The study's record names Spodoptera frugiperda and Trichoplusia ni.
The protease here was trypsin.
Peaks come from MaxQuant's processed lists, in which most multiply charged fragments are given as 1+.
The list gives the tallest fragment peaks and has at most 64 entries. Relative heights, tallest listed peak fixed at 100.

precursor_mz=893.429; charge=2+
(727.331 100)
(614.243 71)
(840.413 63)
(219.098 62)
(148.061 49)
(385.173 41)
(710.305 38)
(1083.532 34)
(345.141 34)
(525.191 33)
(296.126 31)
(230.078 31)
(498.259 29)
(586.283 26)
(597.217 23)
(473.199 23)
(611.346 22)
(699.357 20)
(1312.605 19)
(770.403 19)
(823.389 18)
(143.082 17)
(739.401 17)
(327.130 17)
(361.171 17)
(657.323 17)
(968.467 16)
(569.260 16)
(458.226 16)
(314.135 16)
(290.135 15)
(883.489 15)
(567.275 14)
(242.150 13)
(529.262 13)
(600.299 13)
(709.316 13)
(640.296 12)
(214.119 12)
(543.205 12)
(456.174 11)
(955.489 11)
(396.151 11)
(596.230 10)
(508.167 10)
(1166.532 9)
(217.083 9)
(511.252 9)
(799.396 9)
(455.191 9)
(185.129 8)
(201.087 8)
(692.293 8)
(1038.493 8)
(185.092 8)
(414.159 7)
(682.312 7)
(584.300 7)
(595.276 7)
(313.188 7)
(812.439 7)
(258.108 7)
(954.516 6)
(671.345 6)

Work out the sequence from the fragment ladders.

With m/z 893.429 and charge 2+, the precursor has a neutral mass of 1784.843 Da.

y ladder (C-terminus first), start = water + proton (19.018):
y1 148.061: +129.043 = E
y2 219.098: +71.037 = A
y3 290.135: +71.037 = A
y4 361.171: +71.036 = A
Gap from the last y ion to MH+: 1424.68 = a stretch of undetermined residues

b ions: N-terminus first, starting mass one proton (1.007):
b2 230.078: +229.071 = a gap that fits D + N (order open)
b3 327.130: +97.052 = P
b4 414.159: +87.029 = S
b5 543.205: +129.046 = E
b6 614.243: +71.038 = A
b7 727.331: +113.088 = L/I
b8 840.413: +113.082 = L/I
b9 968.467: +128.054 = Q
b? 1312.605: +344.138 = a stretch of undetermined residues

From b 1312.605, y 361.171 and the neutral mass: 113.08 = L/I

That gives <229.071>PSEALLQ<344.138>LAAAE; these steps do not settle the rest. I and L are not distinguished.

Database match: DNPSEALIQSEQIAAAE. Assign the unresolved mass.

229.071: DN, 229.070 by calculation
344.138: SEQ, 344.133 by calculation
Calculated mass 1784.843 Da; observed 1784.843 Da.

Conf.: 99%
Peak identities:
143.082  AA internal
148.061  y1
185.092  PS internal
185.129  AL internal
201.087  y2-H2O
214.119  AAA internal
217.083  SE internal
219.098  y2
230.078  b2
242.150  IQ internal
258.108  EQ internal
290.135  y3
296.126  PSE-H2O internal
313.188  QIA internal
314.135  PSE internal
327.130  b3
345.141  QSE internal
361.171  y4
385.173  PSEA internal
396.151  b4-H2O
414.159  b4
458.226  IQSE internal
473.199  QSEQ internal
498.259  PSEAL internal
525.191  b5-H2O
543.205  b5
584.300  y6-H2O
596.230  b6-H2O
597.217  b6-NH3
614.243  b6
709.316  b7-H2O
710.305  b7-NH3
727.331  b7
823.389  b8-NH3
840.413  b8
968.467  b9
1166.532  b11-H2O
1312.605  b12